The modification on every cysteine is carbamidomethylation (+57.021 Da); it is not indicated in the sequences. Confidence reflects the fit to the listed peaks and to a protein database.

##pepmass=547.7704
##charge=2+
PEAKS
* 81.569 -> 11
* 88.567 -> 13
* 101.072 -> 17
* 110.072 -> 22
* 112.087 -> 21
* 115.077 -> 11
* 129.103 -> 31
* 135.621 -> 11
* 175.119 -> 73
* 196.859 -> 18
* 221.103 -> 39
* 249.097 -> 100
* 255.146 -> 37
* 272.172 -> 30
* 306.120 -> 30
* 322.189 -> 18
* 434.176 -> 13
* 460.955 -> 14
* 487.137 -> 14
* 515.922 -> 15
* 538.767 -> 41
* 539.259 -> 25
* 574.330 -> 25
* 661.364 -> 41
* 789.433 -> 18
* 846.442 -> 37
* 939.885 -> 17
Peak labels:
175.119 → y1 +R
574.330 → y5
661.364 → y6 +S
789.433 → y7 +Q
846.442 → y8 +G
249.097 → b2 +(pyro)-QH
306.120 → b3 +G
434.176 → b4 +Q
221.103 → a2
538.767 → prec-H2O++
539.259 → prec-NH3++
101.072 → Imm-Q
110.072 → Imm-H
112.087 → Imm-R-NH3
Top hit: (pyro)-QHGQSGLTQR (confident, 99%)
Precursor mass error: -0.2 ppm | Protein match: Oligoribonuclease (orn, P57665) | Protein's organism: Pseudomonas aeruginosa | Precursor neutral mass: 1093.526 Da | Residues whose order the peaks leave open: Q1-H2, G6-Q9

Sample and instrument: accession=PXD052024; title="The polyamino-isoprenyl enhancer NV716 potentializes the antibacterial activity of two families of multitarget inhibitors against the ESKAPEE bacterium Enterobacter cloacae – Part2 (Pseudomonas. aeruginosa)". The sample under study is from Pseudomonas aeruginosa BWHPSA046. Conditions of this sample: strain: PAO1; material: total cell lysate; extract: streptavidin enrichment of desthiobiotin-clicked proteins. Proteins were cut into peptides with trypsin. Tandem mass spectra were obtained on Q Exactive Plus. These are deconvoluted peaks, so an ion of higher charge, the precursor included, can appear at its 1+ m/z.